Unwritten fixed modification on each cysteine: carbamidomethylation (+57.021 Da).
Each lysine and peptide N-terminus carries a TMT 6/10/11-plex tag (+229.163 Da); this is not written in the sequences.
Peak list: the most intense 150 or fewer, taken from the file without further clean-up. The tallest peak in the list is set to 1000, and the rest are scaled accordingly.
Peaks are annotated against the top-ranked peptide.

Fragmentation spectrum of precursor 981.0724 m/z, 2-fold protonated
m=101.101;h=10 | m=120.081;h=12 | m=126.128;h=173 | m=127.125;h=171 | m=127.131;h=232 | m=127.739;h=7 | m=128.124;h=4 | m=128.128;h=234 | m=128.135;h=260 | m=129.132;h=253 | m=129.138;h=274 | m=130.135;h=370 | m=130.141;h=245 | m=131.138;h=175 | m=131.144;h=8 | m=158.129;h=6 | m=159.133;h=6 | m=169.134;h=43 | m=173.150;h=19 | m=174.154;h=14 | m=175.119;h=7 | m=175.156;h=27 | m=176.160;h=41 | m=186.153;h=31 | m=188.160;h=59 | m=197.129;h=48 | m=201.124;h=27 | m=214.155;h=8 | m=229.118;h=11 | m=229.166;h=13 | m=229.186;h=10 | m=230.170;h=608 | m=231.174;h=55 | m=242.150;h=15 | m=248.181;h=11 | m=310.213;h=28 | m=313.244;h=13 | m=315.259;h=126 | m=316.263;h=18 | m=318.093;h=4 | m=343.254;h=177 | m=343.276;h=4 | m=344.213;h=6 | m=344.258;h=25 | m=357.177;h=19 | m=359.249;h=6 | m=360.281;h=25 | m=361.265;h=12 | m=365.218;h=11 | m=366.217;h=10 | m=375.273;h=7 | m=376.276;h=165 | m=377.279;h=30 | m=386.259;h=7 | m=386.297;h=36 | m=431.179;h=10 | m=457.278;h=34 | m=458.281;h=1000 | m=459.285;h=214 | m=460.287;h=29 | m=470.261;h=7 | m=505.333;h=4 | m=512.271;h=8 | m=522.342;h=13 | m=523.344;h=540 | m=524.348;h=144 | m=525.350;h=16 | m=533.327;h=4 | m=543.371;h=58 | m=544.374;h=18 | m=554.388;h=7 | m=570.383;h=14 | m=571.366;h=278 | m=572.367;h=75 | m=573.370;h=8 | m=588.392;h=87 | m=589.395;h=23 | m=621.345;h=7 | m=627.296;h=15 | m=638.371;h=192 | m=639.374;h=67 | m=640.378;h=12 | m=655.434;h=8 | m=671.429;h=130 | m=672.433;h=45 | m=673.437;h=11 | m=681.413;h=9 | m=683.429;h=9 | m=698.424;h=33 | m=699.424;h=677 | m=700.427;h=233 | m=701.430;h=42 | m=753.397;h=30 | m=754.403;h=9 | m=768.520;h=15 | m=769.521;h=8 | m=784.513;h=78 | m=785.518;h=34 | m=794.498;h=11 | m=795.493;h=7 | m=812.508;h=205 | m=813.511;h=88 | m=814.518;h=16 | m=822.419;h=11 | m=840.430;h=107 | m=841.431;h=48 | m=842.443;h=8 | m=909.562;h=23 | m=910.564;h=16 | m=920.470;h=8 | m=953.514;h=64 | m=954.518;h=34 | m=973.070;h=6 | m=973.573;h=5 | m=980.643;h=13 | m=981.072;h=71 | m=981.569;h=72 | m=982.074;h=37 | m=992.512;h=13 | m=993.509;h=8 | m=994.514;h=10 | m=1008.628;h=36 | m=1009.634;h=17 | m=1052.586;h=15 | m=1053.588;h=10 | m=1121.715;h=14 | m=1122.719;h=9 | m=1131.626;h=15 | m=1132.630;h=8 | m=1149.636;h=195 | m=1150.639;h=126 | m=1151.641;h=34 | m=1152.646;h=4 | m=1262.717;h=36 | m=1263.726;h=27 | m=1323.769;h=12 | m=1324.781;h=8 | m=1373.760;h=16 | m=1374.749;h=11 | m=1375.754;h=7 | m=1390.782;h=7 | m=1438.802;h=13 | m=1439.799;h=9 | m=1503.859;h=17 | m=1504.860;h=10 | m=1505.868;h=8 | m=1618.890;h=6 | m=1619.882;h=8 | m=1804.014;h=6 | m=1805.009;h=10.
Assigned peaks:
- Imm-F, 120.081
- reporter, 126.128
- reporter, 127.125
- reporter, 127.131
- reporter, 128.124
- reporter, 128.128
- reporter, 128.135
- reporter, 129.132
- reporter, 129.138
- reporter, 130.135
- reporter, 130.141
- reporter, 131.138
- reporter, 131.144
- PV-CO internal, 169.134
- PV internal, 197.129
- IS internal, 201.124
- IQ-CO internal, 214.155
- DI internal, 229.118
- whole tag, 230.170
- whole tag M+1, 231.174
- IQ internal, 242.150
- LPV internal, 310.213
- a1+, 315.259
- a1+ M+1, 316.263
- SDD internal, 318.093
- b1+, 343.254
- b1+ M+1, 344.258
- DIQ internal, 357.177
- y1-NH3+, 359.249
- y1+, 376.276
- y1+ M+1, 377.279
- ISDD internal, 431.179
- b2+, 458.281
- b2+ M+1, 459.285
- b2+ M+2, 460.287
- DIQL internal, 470.261
- y2-H2O+, 505.333
- PVISD internal, 512.271
- y2+, 523.344
- y2+ M+1, 524.348
- y2+ M+2, 525.350
- a3+, 543.371
- a3+ M+1, 544.374
- b3+, 571.366
- b3+ M+1, 572.367
- b3+ M+2, 573.370
- y3-NH3+, 621.345
- PVISDD internal, 627.296
- y3+, 638.371
- y3+ M+1, 639.374
- y3+ M+2, 640.378
- a4+, 671.429
- a4+ M+1, 672.433
- a4+ M+2, 673.437
- b4-H2O+, 681.413
- b4+, 699.424
- b4+ M+1, 700.427
- b4+ M+2, 701.430
- y4+, 753.397
- y4+ M+1, 754.403
- a5+, 784.513
- a5+ M+1, 785.518
- b5-H2O+, 794.498
- b5+, 812.508
- b5+ M+1, 813.511
- b5+ M+2, 814.518
- y5-H2O+, 822.419
- y5+, 840.430
- y5+ M+1, 841.431
- b6+, 909.562
- b6+ M+1, 910.564
- y6+, 953.514
- y6+ M+1, 954.518
- precursor++, 981.072
- precursor++ M+1, 981.569
- precursor++ M+2, 982.074
- b7+, 1008.628
- b7+ M+1, 1009.634
- y7+, 1052.586
- y7+ M+1, 1053.588
- b8+, 1121.715
- b8+ M+1, 1122.719
- y8-H2O+, 1131.626
- y8-H2O+ M+1, 1132.630
- y8+, 1149.636
- y8+ M+1, 1150.639
- y8+ M+2, 1151.641
- y8+ M+3, 1152.646
- y9+, 1262.717
- y9+ M+1, 1263.726
- b10+, 1323.769
- b10+ M+1, 1324.781
- y10-NH3+, 1373.760
- y10+, 1390.782
- b11+, 1438.802
- b11+ M+1, 1439.799
- y11+, 1503.859
- y11+ M+1, 1504.860
- y11+ M+2, 1505.868
- y12+, 1618.890
- y12+ M+1, 1619.882
Rank 1: LDIQLPVISDDFK - 99%
PTMs: only the fixed ones | Explained intensity: 92% | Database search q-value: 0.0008 | Neutral mass: 1960.130 Da | Order taken from the database: none

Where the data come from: Taxon: Mus musculus. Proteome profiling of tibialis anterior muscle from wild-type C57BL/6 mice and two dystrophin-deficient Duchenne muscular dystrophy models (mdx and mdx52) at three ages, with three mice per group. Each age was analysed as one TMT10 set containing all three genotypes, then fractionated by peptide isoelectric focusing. Sample conditions: strain: C57BL/6 background; material: tibialis anterior muscle; health: mixed: healthy and Duchenne muscular dystrophy models; time: 80 weeks of age; multiplexed genotypes: wild type, mdx, mdx52 (3 mice each); fraction: IEF fraction 13. The protease used was trypsin. Instrument used: Q Exactive. Fragmentation used: HCD.